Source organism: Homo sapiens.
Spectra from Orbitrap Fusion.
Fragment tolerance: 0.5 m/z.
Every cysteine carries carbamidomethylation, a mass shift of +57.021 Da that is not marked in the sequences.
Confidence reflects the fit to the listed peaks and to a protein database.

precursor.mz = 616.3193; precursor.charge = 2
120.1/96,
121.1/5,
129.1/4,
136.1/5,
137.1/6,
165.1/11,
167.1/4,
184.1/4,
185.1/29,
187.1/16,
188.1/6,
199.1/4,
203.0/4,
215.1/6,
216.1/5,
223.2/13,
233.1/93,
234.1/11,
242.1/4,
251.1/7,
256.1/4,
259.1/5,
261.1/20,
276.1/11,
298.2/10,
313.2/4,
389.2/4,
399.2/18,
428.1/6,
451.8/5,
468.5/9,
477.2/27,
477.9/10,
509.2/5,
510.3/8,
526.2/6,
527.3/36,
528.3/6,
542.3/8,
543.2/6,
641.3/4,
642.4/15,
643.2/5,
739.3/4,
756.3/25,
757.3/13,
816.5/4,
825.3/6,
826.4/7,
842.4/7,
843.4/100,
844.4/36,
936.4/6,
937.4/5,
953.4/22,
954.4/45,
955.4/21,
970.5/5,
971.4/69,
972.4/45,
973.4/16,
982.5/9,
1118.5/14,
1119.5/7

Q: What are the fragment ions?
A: 120.1 imm. F; 167.1 y1-H2O; 185.1 y1; 233.1 a2; 261.1 b2; 298.2 y2; 389.2 b3; 399.2 y3; 477.2 y8-H2O^2+; 509.2 y4-H2O; 510.3 y4-NH3; 527.3 y4; 528.3 y4 iso1; 642.4 y5; 643.2 y5 iso1; 739.3 y6-NH3; 756.3 y6; 757.3 y6 iso1; 825.3 y7-H2O; 826.4 y7-NH3; 843.4 y7; 844.4 y7 iso1; 953.4 y8-H2O; 954.4 y8-NH3; 955.4 y8-NH3 iso1; 971.4 y8; 972.4 y8 iso1; 1118.5 y9; 1119.5 y9 iso1

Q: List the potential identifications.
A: LFQSNDQTLR[Label:13C(6)15N(4)]
Match confidence: confident

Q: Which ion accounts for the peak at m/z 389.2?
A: The peak at m/z 389.2 belongs to b3, i.e. the first 3 residues (LFQ), charge 1+.

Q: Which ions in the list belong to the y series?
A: y1, y2, y3, y4, y5, y6, y7, y8 and y9.